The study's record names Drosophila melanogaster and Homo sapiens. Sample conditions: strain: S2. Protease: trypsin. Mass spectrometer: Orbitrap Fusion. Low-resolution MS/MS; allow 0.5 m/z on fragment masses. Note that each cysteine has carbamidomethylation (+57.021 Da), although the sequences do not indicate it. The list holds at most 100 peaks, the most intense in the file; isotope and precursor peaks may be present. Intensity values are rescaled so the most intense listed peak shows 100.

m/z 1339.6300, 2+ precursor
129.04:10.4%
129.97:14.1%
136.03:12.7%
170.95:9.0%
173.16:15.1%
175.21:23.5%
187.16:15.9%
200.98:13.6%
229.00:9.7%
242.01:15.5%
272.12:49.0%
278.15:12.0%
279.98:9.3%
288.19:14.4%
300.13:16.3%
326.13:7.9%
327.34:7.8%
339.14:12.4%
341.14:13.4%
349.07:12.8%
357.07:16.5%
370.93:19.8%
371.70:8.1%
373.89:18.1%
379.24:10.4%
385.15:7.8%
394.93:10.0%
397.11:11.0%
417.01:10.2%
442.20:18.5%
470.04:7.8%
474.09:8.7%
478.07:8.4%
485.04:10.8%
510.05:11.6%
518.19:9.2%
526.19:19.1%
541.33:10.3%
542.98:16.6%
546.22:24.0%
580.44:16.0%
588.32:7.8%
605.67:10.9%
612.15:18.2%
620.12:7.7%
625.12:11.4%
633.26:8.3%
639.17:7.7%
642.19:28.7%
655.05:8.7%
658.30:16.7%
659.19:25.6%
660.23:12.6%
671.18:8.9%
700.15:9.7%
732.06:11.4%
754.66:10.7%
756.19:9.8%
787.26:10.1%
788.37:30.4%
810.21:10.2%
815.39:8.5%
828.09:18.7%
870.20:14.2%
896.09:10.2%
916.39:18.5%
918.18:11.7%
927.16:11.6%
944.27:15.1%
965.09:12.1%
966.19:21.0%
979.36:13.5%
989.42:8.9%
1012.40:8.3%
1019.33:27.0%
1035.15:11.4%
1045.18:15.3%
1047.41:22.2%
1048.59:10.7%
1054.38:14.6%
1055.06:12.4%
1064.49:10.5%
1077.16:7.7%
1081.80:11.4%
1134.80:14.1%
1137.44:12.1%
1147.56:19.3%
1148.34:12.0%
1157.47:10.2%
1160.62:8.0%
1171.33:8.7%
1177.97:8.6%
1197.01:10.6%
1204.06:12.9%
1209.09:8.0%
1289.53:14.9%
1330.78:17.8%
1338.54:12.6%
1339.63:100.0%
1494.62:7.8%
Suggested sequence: AEALGEAGEVEDSMELMKEIEELR
Match confidence: very strong, 99%
Modified residues: none | Monoisotopic mass: 2677.2463 Da | Share of listed intensity explained: 35% | Protein match: Putative RNA-binding protein Alsin2 (Alsin2, Q9VVI1) | Position in protein: 145-168 | Protein's organism: Drosophila melanogaster | Precursor neutral mass: 2677.245 Da | Order taken from the database: A1-E2, G8-E9, E11-D12, S13-M14
Peak annotations: 173.16 = a2; 175.21 = y1; 200.98 = b2; 272.12 = b3; 288.19 = y2; 385.15 = b4; 417.01 = y3; 442.20 = b5; 546.22 = y4; 642.19 = b7; 659.19 = y5; 660.23 = y5 13C; 671.18 = a8; 788.37 = y6; 810.21 = b9-H2O; 828.09 = b9; 916.39 = y7; 927.16 = b10; 1019.33 = y17 2+; 1047.41 = y8; 1048.59 = y8 13C; 1054.38 = y18 2+; 1147.56 = y20 2+; 1160.62 = y9; 1171.33 = b12; 1204.06 = y21 2+; 1289.53 = y10; 1330.78 = precursor-H2O 2+